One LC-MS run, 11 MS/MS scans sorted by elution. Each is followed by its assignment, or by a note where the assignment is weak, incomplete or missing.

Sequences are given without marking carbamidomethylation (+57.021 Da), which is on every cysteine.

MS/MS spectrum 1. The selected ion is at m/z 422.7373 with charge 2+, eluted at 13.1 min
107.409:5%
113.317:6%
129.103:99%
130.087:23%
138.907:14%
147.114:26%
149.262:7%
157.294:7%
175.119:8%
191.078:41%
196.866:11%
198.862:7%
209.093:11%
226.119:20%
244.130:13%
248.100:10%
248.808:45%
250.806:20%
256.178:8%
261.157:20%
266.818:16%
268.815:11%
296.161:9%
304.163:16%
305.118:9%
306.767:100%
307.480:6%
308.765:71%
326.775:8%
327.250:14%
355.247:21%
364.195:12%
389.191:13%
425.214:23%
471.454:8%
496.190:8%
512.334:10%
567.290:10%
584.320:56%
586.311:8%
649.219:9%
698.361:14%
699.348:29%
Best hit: RVVNDNK (prob. 0.65); or something unlisted (prob. 0.35)
Precursor neutral mass: 843.460 Da
Assignments:
y1 +K	147.114
y2 +N	261.157
b2 +RV	256.178
b3 +V	355.247
b5 +ND	584.320
b6 +N	698.361
y1-H2O	129.103
y1-NH3	130.087
y2-NH3	244.130
b5-NH3	567.290
a3	327.250

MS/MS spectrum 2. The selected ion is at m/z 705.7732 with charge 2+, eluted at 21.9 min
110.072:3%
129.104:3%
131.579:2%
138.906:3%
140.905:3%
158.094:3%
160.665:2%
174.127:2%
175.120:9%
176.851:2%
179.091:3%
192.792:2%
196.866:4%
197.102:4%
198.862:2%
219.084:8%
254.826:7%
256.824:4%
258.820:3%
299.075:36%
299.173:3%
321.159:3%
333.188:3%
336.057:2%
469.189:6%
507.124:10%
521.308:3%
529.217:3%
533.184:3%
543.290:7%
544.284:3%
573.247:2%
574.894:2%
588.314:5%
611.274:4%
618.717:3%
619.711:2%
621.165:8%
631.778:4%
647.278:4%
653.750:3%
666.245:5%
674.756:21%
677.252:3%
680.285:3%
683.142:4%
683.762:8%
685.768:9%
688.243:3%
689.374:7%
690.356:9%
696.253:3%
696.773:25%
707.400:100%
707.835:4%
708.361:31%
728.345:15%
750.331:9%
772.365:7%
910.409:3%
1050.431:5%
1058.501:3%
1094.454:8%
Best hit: none found
Precursor neutral mass: 1409.532 Da

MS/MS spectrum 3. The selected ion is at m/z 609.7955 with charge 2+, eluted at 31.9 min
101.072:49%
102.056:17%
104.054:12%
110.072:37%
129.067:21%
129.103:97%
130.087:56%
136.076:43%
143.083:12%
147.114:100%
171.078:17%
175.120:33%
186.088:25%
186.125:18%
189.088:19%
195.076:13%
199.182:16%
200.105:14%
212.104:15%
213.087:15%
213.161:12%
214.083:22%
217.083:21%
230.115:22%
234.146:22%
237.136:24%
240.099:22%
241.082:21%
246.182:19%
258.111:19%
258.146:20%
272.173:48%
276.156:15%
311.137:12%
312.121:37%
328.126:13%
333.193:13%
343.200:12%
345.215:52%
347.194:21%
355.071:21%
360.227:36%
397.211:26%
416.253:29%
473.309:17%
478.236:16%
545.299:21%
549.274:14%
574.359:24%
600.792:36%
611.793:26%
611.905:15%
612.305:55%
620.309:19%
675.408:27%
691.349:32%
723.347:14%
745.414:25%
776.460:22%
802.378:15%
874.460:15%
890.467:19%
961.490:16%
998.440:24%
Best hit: QEAAQAAAMAEK (prob. 0.99)
Chemical formula: C49H83N15O19S
Backbone bonds with an ion: 8 of 11
Protein: Heat shock protein homolog SSE1 (MSI3, Q96VB9)
Protein positions: 660-671
Precursor neutral mass: 1217.576 Da
Assignments:
y1 +K	147.114
y2 +E	276.156
y3 +A	347.194
y4 +M	478.236
y5 +A	549.274
y6 +A	620.309
y7 +A	691.349
y10 +AAQ	961.490
b2 +QE	258.111
y1-H2O	129.103
y1-NH3	130.087
y2-H2O	258.146
y8-NH3	802.378
b2-H2O	240.099
b2-NH3	241.082
b3-H2O	311.137
b3-NH3	312.121
b8-H2O	723.347
a1	101.072
a2	230.115
p-H2O 2+	600.792
immonium E	102.056
immonium M	104.054
Probably mixed in: TDQESIEAPTK (2+), giving b2 217.083, y3 345.215, y4 416.253, y5 545.299, y7 745.414, y8 874.460

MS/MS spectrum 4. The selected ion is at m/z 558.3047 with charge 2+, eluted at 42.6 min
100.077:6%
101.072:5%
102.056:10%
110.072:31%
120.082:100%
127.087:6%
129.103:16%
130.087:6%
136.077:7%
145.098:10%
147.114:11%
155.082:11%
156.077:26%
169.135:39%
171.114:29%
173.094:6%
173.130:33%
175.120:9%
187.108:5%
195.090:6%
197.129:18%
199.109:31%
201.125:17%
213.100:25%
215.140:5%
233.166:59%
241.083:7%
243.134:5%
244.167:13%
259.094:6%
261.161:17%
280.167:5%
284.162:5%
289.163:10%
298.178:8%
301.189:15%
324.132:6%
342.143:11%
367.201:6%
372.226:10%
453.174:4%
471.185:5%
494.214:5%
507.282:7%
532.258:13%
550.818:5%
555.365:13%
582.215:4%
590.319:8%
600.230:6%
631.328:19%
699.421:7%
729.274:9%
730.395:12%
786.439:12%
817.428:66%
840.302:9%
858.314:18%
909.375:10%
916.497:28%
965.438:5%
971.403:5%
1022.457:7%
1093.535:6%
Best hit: TPVSVVCAGPK as its M+1 isotope (prob. 0.90)
Chemical formula: C48H83N13O15S
Backbone bonds with an ion: 10 of 10
Precursor neutral mass: 1114.595 Da (M+1 peak)
Assignments:
y1 +K	147.114
y2 +P	244.167
y3 +G	301.189
y4 +A	372.226
y5 +C	532.258
y6 +V	631.328
y7 +V	730.395
y8 +S	817.428
y9 +V	916.497
y10 2+ +P	507.282
b2 +TP	199.109
b3 +V	298.178
y1-H2O	129.103
y1-NH3	130.087
y3-NH3	284.162
b3-H2O	280.167
b4-H2O	367.201
a2	171.114

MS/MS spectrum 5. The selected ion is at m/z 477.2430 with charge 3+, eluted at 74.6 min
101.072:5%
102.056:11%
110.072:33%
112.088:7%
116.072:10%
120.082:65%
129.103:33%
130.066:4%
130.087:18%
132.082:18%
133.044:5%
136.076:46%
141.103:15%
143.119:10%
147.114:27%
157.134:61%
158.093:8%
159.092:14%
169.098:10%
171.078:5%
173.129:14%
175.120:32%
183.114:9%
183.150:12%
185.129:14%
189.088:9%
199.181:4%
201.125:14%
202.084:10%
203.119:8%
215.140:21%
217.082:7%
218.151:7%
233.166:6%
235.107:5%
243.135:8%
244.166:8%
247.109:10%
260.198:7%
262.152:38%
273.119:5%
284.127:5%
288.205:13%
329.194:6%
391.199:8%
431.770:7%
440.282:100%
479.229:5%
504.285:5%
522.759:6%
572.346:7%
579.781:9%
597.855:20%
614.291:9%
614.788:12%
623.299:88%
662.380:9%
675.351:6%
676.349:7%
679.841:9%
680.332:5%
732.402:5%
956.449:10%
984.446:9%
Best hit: unidentified
Precursor neutral mass: 1428.707 Da

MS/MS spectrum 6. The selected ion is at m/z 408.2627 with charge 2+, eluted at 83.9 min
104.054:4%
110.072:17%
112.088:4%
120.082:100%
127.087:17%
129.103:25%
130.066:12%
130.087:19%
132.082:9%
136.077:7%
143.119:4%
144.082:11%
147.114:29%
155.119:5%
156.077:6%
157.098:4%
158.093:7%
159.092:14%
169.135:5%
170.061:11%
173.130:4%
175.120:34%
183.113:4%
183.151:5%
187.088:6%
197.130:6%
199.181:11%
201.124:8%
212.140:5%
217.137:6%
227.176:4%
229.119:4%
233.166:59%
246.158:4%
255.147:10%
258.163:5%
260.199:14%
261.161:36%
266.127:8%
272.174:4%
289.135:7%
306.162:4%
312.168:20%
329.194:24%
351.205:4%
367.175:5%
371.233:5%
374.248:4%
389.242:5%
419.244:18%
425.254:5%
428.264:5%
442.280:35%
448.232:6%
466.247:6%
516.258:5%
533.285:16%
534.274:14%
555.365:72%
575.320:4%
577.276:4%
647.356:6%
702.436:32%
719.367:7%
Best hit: IFLIGPR (prob. 0.95)
Chemical formula: C40H66N10O8
Backbone bonds with an ion: 6 of 6
Protein: Mss51p (MSS51, A0A1D8PU44)
Protein positions: 241-247
Precursor neutral mass: 814.511 Da
Assignments:
y1 +R	175.120
y2 +P	272.174
y3 +G	329.194
y4 +I	442.280
y5 +L	555.365
y6 +F	702.436
b2 +IF	261.161
b3 +L	374.248
y1-NH3	158.093
y2-NH3	255.147
y3-NH3	312.168
y4-NH3	425.254
a2	233.166
internal LI-CO	199.181
internal LI	227.176
immonium R-NH3	112.088
immonium F	120.082
Probably mixed in: HQTVLLDIMR (3+), giving b2 266.127, y2 306.162, b3 367.175, y3 419.244, b4 466.247, y4 534.274, y5 647.356

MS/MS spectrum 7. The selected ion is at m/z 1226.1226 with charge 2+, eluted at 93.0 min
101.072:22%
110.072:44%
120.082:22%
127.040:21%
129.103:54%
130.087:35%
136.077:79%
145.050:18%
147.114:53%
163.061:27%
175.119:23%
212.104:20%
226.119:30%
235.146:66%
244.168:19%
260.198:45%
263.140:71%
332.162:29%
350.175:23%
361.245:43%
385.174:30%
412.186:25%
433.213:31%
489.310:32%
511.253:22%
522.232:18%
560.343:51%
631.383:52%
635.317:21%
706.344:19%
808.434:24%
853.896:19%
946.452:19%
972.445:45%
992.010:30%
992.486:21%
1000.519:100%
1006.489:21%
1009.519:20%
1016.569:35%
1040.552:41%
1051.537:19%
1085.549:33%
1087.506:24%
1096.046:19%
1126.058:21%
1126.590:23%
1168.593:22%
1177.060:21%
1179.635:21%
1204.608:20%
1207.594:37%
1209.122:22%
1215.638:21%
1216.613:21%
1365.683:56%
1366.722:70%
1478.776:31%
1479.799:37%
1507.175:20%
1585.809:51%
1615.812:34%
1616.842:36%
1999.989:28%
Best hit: not identified
Precursor neutral mass: 2450.231 Da

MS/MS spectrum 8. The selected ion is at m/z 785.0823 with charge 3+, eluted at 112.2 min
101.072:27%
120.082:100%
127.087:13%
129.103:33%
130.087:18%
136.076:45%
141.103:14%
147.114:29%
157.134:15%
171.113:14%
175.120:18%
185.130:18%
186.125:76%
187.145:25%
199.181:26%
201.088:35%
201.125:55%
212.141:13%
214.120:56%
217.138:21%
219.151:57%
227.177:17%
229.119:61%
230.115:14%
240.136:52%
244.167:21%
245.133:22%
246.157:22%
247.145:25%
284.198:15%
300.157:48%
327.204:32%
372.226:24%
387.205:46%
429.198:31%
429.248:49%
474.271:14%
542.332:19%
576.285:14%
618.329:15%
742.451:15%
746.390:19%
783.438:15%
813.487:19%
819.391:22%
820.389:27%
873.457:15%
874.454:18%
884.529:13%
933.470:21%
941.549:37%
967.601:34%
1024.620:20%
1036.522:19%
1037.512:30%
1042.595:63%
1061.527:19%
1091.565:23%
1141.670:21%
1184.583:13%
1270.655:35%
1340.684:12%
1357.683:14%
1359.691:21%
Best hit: no peptide assigned
Precursor neutral mass: 2352.225 Da
Seems to contain ions of: DLAEVTGAASLIGPGAK (2+), giving y1 147.114, b2 229.119, b3 300.157, y4 372.226, b4 429.198, y5 429.248, y6 542.332, y8 742.451, y9 813.487, y12 1042.595

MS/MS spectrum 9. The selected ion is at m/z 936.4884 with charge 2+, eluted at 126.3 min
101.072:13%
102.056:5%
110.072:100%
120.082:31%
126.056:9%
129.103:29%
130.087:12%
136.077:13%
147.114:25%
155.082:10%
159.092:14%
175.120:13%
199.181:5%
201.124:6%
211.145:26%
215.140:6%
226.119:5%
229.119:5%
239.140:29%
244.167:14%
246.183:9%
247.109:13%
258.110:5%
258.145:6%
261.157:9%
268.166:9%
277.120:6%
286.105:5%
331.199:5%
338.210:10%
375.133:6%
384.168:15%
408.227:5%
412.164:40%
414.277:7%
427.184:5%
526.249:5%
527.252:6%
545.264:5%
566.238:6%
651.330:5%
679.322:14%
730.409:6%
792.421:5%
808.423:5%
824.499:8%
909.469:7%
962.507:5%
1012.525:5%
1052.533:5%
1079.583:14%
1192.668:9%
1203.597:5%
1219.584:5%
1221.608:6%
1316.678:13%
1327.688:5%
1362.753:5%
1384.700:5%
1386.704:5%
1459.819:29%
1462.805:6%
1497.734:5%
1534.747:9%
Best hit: no peptide assigned
Precursor neutral mass: 1870.962 Da

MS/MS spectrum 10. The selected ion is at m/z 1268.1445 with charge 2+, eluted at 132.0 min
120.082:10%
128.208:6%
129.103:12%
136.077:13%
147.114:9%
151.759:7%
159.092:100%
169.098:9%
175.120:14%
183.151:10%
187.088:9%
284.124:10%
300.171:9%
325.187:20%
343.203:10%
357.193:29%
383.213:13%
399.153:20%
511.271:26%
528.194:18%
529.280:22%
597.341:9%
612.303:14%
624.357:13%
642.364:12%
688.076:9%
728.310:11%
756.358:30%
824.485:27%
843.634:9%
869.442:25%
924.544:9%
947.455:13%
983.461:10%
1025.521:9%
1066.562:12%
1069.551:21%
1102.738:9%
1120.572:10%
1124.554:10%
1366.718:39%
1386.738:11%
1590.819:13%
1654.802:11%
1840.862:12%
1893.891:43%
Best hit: GLWITAPGEDEPSITVIGSSNYTK (prob. 0.90)
Chemical formula: C113H175N27O39
Backbone bonds with an ion: 8 of 23
Protein: CDP-diacylglycerol--glycerol-3-phosphate 3-phosphatidyltransferase (PEL1, A0A1D8PQL5)
Protein positions: 390-413
Precursor neutral mass: 2534.274 Da
Assignments:
y1 +K	147.114
y5	612.303
y7 +GS	756.358
y8 +I	869.442
y10 +TV	1069.551
y13 +PSI	1366.718
y18	1893.891
y18 2+	947.455
b3 +GLW	357.193
b6 +ITA	642.364
y1-H2O	129.103
b6-H2O	624.357
internal AP	169.098
internal PGE	284.124
internal LW	300.171
internal PGED	399.153
internal PGEDE	528.194
immonium Y	136.077
immonium W	159.092

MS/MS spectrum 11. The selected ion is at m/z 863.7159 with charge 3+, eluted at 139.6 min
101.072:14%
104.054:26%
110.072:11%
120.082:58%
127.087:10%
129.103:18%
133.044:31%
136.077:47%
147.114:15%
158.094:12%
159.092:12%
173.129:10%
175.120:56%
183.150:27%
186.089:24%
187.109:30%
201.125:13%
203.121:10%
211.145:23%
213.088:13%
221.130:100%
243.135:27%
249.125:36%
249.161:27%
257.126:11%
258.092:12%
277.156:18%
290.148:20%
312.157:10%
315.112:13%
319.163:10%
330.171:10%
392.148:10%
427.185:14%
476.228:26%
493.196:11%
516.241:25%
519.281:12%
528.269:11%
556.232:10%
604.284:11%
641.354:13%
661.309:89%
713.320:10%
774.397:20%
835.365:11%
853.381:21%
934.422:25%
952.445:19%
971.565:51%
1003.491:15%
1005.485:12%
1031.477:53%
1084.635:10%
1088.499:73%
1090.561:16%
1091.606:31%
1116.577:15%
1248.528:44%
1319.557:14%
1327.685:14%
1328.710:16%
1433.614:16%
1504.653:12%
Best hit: none found
Precursor neutral mass: 2588.126 Da
Seems to contain ions of: TFEDFGGVVMANACGPCIGQWDR (3+), giving y1 175.120, b2 249.125, y2 290.148, y3 476.228, b4 493.196, y4 604.284, y5 661.309, y7 934.422, b9 952.445, y8 1031.477, y9 1088.499, y10 1248.528, y11 1319.557, y12 1433.614

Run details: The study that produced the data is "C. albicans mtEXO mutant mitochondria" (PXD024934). Biological source: Candida albicans. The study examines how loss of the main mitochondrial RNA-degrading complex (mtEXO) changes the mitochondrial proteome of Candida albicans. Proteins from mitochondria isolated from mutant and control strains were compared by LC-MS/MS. The sample: material: isolated mitochondria; extract: FASP trypsin digest. Proteins were cut into peptides with trypsin. MS2 spectra: HCD, acquired on LTQ Orbitrap Elite.